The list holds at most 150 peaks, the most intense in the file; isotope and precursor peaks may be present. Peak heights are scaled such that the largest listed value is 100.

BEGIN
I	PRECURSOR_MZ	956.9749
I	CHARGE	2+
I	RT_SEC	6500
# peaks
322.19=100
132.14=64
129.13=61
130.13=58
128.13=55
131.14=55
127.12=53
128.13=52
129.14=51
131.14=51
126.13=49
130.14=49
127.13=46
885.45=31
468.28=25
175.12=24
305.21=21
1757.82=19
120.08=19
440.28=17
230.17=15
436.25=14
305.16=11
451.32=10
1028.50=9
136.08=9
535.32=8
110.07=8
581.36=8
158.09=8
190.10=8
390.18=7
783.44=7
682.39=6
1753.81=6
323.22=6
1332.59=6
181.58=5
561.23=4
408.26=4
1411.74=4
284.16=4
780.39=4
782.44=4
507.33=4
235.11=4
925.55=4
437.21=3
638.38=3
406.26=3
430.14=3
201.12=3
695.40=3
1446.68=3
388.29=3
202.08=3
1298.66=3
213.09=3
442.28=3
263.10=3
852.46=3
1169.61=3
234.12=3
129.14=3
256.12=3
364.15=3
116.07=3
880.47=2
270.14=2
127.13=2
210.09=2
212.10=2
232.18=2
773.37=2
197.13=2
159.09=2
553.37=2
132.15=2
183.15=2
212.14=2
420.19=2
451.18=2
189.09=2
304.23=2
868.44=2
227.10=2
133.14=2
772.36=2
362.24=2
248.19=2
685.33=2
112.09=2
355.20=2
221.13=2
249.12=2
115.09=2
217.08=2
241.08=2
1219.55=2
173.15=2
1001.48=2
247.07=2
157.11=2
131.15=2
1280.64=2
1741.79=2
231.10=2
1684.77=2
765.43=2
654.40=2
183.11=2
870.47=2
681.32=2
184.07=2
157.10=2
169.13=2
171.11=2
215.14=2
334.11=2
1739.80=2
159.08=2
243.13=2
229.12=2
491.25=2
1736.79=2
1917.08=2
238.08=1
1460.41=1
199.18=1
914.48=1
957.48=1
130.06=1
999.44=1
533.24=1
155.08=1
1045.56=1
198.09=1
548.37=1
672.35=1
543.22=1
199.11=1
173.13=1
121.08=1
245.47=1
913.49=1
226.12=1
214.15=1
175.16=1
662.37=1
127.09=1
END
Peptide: (tmtpro)-YLGGSMDLSTFDFR (confidence 0.99)
PTMs: a TMTpro tag on the N-terminus
Chemical formula: C80[13C]7H130N18[15N]2O26S
Calculated mass: 1911.9361 Da
Explained intensity: 78%
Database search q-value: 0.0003
Organism: Mus musculus
Ions assigned: y2 at 322.19, reporter ion at 132.14, reporter ion at 129.13, reporter ion at 130.13, reporter ion at 128.13, reporter ion at 131.14, reporter ion at 127.12, reporter ion at 128.13, reporter ion at 129.14, reporter ion at 131.14, reporter ion at 126.13, reporter ion at 130.14, reporter ion at 127.13, y7 at 885.45, b1 at 468.28, y1 at 175.12, intact tag at 305.21, immonium F at 120.08, a1 at 440.28, y2-NH3 at 305.16, b7 at 1028.50, immonium Y at 136.08, b2 at 581.36, y1-NH3 at 158.09, y12 at 1332.59, b5 at 782.44, int(FD-CO) at 235.11, y3 at 437.21, b3 at 638.38, int(LS) at 201.12, b4 at 695.40, int(GGS) at 202.08, int(FD) at 263.10, reporter ion at 129.14, int(TFD) at 364.15, reporter ion at 127.13, a2 at 553.37, reporter ion at 132.15, y3-NH3 at 420.19, int(STFD) at 451.18, int(ST) at 189.09, reporter ion at 133.14, y6 at 772.36, y5 at 685.33, immonium R-NH3 at 112.09, int(TF-CO) at 221.13, int(TF) at 249.12, int(MD) at 247.07, y1-H2O at 157.11, reporter ion at 131.15, int(LS-H2O) at 183.11, int(GGS-H2O) at 184.07, int(LG) at 171.11, int(SMD) at 334.11, int(DL) at 229.12, int(LS-CO) at 173.13, immonium F 13C at 121.08

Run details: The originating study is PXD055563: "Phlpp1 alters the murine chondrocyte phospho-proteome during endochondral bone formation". Derived from Mus musculus. Protease: trypsin. The instrument in this experiment was Orbitrap Fusion Lumos.